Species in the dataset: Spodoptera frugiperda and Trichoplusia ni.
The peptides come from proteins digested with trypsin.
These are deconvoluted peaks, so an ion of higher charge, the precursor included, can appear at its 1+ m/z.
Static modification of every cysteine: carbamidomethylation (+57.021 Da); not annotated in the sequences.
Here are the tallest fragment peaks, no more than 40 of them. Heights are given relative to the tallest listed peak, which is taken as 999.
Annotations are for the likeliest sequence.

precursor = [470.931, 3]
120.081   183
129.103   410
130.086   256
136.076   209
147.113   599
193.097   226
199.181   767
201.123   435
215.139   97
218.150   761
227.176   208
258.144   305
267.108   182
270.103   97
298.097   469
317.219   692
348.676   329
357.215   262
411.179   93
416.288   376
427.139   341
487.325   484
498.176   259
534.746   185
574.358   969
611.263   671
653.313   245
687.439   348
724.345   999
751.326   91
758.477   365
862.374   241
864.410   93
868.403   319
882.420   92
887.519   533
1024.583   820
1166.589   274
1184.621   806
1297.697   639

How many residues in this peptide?
13 residues long.

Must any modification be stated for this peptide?
The answer is no.

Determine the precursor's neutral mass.
That works out to 1409.771 Da: (m/z − 1.00728) × 3.

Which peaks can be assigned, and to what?
mz,ion
147.113,y1 +K
218.150,y2 +A
317.219,y3 +V
416.288,y4 +V
487.325,y5 +A
574.358,y6 +S
687.439,y7 +L
758.477,y8 +A
887.519,y9 +E
1024.583,y10 +H
1184.621,y11 +C
1297.697,y12 +L
227.176,b2 +LL
653.313,b5 +CHE
724.345,b6 +A
129.103,y1-18
130.086,y1-17
201.123,y2-17
1166.589,y11-18
199.181,a2
258.144,SAV internal
267.108,HE internal
270.103,CH-28 internal
298.097,CH internal
357.215,SAVV internal
411.179,LCH internal
427.139,CHE internal
498.176,CHEA internal

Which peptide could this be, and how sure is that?
LLCHEALSAVVAK (prob. 0.99)